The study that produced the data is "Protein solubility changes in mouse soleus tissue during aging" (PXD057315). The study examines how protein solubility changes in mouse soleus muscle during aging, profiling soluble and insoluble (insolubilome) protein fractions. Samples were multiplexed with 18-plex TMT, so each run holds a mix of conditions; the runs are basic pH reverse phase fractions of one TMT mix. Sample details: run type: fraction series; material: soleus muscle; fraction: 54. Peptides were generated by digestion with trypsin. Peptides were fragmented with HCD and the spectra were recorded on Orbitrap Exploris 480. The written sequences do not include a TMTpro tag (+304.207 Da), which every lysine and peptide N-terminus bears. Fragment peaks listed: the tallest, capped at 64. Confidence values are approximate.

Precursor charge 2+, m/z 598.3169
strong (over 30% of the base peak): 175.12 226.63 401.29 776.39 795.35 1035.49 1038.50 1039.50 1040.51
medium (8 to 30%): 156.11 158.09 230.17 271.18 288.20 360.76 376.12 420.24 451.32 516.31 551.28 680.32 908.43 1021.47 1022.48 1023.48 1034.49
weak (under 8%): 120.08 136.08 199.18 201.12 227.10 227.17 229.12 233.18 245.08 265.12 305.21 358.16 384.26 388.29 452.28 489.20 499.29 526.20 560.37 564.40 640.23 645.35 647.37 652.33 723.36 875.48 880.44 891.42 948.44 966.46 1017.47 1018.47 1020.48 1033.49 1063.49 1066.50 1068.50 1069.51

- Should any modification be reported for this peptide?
  No, none to report.

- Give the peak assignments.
  y1-NH3+ 158.09; y1+ 175.12; int. LL-CO 199.18; int. DL-CO 201.12; int. LL 227.17; int. DL 229.12; int. ED 245.08; y2-NH3+ 271.18; y2+ 288.20; intact tag 305.21; int. EDL 358.16; int. MED 376.12; y3-NH3+ 384.26; y3+ 401.29; b1+ 420.24; int. MEDL 489.20; y4-NH3+ 499.29; y4+ 516.31; b2+ 551.28; y5+ 645.35; a3+ 652.33; b3+ 680.32; y6+ 776.39; b4+ 795.35; a5+ 880.44; b5+ 908.43

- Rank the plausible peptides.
  DMEDLLR
Match probability: 99%
Alternatives: none close

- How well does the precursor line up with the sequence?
  Calc. m/z 598.3192, error -3.9 ppm.

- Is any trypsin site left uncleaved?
  Zero.